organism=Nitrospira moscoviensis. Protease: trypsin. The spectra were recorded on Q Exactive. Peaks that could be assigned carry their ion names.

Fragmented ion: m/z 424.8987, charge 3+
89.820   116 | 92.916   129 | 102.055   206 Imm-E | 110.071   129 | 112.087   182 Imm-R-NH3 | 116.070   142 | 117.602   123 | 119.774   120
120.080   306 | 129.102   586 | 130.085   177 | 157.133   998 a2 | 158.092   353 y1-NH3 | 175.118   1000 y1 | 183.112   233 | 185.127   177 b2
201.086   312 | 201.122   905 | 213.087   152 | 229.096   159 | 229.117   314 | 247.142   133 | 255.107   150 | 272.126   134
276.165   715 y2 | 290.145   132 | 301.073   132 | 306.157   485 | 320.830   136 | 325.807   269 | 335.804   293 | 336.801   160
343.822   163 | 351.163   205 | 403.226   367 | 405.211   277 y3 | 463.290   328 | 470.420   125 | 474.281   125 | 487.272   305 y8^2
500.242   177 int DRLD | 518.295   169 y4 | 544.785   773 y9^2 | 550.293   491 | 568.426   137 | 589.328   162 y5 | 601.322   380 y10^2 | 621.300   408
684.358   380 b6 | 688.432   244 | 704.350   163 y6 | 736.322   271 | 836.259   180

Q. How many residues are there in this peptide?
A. The peptide is 11 residues long.

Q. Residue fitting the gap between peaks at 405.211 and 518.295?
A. They sit 113.084 apart, and that matches leucine or isoleucine (L/I) (residue mass 113.084).

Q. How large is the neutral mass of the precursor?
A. 1271.674 Da, from (m/z − 1.00728) × 3.

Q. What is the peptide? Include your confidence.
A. ALDRLDALETR
Probability: 0.99
Competing matches: none

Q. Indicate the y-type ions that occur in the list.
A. y1, y2, y3, y4, y5, y6, y8, y9 and y10.

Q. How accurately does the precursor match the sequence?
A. The theoretical value, m/z 424.9017, yields a relative error of -7.1 ppm.

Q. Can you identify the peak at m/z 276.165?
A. m/z 276.165 is y2: the last 2 residues (TR), charge 1+.

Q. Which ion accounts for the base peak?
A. m/z 175.118 is assigned as y1, that is, the last residue (R), charge 1+.